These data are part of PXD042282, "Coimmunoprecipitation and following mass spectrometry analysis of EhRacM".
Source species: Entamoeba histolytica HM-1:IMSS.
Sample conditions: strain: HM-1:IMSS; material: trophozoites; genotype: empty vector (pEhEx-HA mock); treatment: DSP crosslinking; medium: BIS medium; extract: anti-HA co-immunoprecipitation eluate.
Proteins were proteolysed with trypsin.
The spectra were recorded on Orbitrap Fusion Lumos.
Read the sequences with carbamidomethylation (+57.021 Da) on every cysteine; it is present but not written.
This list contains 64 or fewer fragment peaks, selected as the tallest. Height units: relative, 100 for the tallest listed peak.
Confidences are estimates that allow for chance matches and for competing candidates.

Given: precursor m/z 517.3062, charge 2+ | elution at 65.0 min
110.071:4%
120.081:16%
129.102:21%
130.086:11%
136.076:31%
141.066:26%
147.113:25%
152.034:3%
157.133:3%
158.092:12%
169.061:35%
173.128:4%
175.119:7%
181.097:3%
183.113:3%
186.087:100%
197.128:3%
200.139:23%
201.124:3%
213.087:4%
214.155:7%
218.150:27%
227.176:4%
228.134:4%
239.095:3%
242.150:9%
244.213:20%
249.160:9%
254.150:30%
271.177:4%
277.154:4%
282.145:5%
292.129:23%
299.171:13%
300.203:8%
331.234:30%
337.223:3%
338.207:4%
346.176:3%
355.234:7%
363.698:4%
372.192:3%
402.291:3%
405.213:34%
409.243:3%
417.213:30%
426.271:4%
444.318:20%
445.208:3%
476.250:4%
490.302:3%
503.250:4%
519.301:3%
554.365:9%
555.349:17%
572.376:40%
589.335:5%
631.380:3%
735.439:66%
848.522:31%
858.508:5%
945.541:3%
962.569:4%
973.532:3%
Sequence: ANLYQILAK (prob. 0.99)
Mods: none
Elemental formula: C48H80N12O13
Backbone bonds with an ion: 8 of 8
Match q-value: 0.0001
Source protein: Ral GTPase-activating protein subunit alpha/beta N-terminal domain-containing protein (EHI_140360, C4M484)
Protein's organism: Entamoeba histolytica
Stretches of unproven order: none
Ion assignments: 186.087 [b2]; 735.439 [y6]; 572.376 [y5]; 169.061 [b2-NH3]; 405.213 [int LYQ]; 848.522 [y7]; 136.076 [imm. Y]; 331.234 [y3]; 218.150 [y2]; 147.113 [y1]; 200.139 [y2-H2O]; 292.129 [int YQ]; 129.102 [y1-H2O]; 444.318 [y4]; 555.349 [y5-NH3]; 299.171 [b3]; 158.092 [a2]; 130.086 [y1-NH3]; 242.150 [int QI]; 249.160 [int LY-CO]; 355.234 [int QIL]; 214.155 [int QI-CO]; 282.145 [b3-NH3]; 426.271 [int QILA]; 271.177 [a3]; 277.154 [int LY]; 227.176 [int IL]; 228.134 [int NL]; 962.569 [y8]; 445.208 [b4-NH3]; 201.124 [y2-NH3]; 945.541 [y8-NH3]